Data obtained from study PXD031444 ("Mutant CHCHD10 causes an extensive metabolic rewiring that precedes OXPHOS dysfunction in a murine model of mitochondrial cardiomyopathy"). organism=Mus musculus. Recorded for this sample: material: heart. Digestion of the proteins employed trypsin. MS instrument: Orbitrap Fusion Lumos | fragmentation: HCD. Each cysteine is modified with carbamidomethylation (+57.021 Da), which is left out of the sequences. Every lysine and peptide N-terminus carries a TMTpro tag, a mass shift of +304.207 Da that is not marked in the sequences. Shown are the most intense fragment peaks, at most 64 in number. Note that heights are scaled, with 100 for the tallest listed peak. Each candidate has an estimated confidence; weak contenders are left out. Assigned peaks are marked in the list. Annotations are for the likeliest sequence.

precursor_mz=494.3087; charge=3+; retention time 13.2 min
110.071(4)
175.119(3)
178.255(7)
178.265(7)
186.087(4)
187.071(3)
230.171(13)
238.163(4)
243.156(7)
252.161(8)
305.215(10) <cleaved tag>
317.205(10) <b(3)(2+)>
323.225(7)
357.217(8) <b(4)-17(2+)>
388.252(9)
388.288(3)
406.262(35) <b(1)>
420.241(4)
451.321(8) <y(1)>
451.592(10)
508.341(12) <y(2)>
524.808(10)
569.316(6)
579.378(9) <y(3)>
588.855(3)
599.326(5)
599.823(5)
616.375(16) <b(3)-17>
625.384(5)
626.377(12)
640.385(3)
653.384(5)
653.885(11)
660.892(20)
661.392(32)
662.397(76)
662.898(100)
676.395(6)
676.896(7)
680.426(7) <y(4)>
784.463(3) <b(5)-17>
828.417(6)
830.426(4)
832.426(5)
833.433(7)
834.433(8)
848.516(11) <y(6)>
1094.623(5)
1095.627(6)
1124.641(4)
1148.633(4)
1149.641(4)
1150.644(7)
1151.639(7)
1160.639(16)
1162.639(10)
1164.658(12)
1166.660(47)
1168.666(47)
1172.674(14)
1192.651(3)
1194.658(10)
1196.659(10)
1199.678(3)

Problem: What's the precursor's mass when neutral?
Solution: That works out to 1479.904 Da: (m/z − 1.00728) × 3.

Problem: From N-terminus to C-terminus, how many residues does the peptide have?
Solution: Length: 9 residues.

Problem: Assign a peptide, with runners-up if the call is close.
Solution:
1) TARPATAGK (prob. 99%)

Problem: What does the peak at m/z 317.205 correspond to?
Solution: Ion b(3)(2+) is the peak at m/z 317.205: the first 3 residues (TAR), charge 2+.

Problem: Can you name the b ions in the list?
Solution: b1 and b3.

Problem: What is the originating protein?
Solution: Protein RCC2 (Rcc2, Q8BK67), residues 67 to 75.

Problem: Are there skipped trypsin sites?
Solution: None were missed.